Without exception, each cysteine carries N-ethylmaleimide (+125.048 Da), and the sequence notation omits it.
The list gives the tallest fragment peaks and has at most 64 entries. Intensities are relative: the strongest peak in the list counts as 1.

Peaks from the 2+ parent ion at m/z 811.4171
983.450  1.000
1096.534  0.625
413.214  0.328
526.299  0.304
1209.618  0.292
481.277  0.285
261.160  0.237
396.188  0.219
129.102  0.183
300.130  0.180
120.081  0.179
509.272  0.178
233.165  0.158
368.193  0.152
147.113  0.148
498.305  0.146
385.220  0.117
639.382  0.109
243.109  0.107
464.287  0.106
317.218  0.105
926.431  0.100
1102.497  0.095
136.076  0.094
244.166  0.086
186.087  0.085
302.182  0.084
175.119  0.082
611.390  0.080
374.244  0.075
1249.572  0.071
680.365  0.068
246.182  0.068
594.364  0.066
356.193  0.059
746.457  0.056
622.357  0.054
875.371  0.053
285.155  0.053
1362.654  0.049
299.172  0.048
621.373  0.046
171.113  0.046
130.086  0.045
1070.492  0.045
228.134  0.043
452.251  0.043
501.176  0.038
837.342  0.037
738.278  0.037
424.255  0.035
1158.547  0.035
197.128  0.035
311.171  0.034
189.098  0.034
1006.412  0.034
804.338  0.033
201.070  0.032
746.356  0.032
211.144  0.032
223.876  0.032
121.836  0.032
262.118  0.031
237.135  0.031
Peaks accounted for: 120.081 imm(F), 129.102 y1-H2O, 130.086 y1-NH3, 147.113 y1, 171.113 b2, 186.087 int. GQ, 228.134 b3, 243.109 int. GGQ, 246.182 y2, 285.155 b4, 299.172 int. GQL, 300.130 int. GGGQ, 317.218 y3, 356.193 int. GGQL, 385.220 a5, 396.188 b5-NH3, 413.214 b5, 464.287 y4, 498.305 a6, 509.272 b6-NH3, 526.299 b6, 611.390 a7, 621.373 b7-H2O, 622.357 b7-NH3, 639.382 b7, 680.365 y6, 746.356 y15-NH3²⁺, 926.431 y8, 983.450 y9, 1096.534 y10, 1158.547 b12, 1209.618 y11
Putative peptide: IGGGQLIGDMSEFAVK
Certainty: confident, 99%
Molecular formula: C71H116N18O23S
Error: +0.9 ppm
Intensity explained: 70%
Bonds covered: 12 of 15
Protein match: Ubiquitin conjugation factor E4 A (Ube4A, Q9U4F8)
Observed mass: 1620.820 Da
Order not shown by the fragments: I1-G2, D9-M10, S11-E12

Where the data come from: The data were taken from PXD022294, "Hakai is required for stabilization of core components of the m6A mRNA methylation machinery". Source organism: Drosophila melanogaster. Digestion was done with trypsin. The peptide ions were fragmented by HCD; the mass spectrometer was Q Exactive Plus.